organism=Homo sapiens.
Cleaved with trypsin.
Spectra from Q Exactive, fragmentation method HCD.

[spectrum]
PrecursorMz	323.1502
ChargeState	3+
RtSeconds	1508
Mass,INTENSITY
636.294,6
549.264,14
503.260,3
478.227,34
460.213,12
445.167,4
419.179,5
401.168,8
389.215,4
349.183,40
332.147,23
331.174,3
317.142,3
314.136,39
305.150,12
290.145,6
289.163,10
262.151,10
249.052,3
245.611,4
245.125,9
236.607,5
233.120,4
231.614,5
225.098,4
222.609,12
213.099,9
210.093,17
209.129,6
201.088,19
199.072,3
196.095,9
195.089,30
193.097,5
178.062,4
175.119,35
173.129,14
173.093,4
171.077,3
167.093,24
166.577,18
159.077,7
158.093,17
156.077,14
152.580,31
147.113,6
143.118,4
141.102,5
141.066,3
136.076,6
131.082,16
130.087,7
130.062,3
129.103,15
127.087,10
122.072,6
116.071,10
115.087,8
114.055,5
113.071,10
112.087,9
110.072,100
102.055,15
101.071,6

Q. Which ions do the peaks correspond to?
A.
102.055	imm E
110.072	imm H
112.087	imm R-NH3
131.082	internal-SA-CO
141.066	internal-SA-H2O
158.093	y1-NH3
159.077	internal-SA
166.577	b3(2+)
167.093	a2
175.119	y1
195.089	b2
201.088	b4-H2O(2+)
210.093	b4(2+)
225.098	internal-HS
236.607	b5-H2O(2+)
245.125	y2-NH3
245.611	b5(2+)
262.151	y2
314.136	b3-H2O
331.174	y3-H2O
332.147	b3
349.183	y3
401.168	b4-H2O
419.179	b4
460.213	y4-H2O
478.227	y4
549.264	y5
636.294	y6

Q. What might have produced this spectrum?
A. HGHSAESSR
How sure: very high
Next best: none

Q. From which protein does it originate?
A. Filaggrin (FLG, P20930), residues 1643 to 1651.